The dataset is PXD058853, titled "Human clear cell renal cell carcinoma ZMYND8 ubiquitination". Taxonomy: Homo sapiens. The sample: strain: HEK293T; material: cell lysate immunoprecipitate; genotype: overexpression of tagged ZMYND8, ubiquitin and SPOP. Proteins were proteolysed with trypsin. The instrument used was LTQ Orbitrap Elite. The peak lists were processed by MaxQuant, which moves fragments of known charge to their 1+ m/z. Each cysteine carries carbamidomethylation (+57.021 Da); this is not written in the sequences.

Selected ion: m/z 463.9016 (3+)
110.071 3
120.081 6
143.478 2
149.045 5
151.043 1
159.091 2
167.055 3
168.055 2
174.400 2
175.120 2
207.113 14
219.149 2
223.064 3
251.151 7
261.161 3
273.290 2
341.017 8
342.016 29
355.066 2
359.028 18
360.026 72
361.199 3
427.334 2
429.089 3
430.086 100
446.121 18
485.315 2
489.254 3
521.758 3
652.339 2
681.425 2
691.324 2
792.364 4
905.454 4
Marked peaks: y1 +R (175.120); y2 +W (361.199); y3 +Q (489.254); y5 +SD (691.324); y6 +T (792.364); y7 +L (905.454); y8²⁺ +H (521.758); a2 (207.113); Imm-H (110.071); Imm-F (120.081); Imm-W (159.091)
Candidate: SFLHLTSDQWR
ID confidence: fairly high, 90%
Formula: C63H92N18O18 | Calculated monoisotopic mass: 1388.6837 Da | Error: -0.5 ppm | Intensity explained: 14% | Bonds covered: 7 of 10 | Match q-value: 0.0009 | Precursor neutral mass: 1388.683 Da | Specificity: one end was not made by the enzyme | Order not fixed by the main ion series: S1-L3, S7-D8